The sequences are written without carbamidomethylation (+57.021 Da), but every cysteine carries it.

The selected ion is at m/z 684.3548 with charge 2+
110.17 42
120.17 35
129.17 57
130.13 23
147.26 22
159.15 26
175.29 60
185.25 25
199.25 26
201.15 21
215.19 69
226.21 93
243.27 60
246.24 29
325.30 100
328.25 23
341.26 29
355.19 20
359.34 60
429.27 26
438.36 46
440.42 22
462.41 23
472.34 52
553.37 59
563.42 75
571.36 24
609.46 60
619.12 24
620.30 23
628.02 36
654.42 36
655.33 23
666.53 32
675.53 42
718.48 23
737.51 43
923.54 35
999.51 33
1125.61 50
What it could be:
  LESDWQHLLAR (prob. 99%)
Mods: none | Formula: C61H94N18O18 | Calculated mass: 1366.6993 Da | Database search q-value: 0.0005
Fragment ions: 110.17 immonium H | 159.15 immonium W | 175.29 y1 | 215.19 a2 | 243.27 b2 | 246.24 y2 | 341.26 y3-H2O | 359.34 y3 | 462.41 y7²⁺ | 472.34 y4 | 563.42 y9²⁺ | 609.46 y5 | 619.12 y10-H2O²⁺ | 628.02 y10²⁺ | 675.53 prec-H2O²⁺ | 737.51 y6 | 923.54 y7 | 1125.61 y9

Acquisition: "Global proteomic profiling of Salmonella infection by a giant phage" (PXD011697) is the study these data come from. Sample conditions: organism: Salmonella enterica serovar Typhimurium; material: cells; medium: M9CA medium with glucose. Proteins were subjected to digestion with trypsin. What were the spectra measured on? Orbitrap Fusion Lumos. Low-resolution MS/MS; allow 0.5 m/z on fragment masses.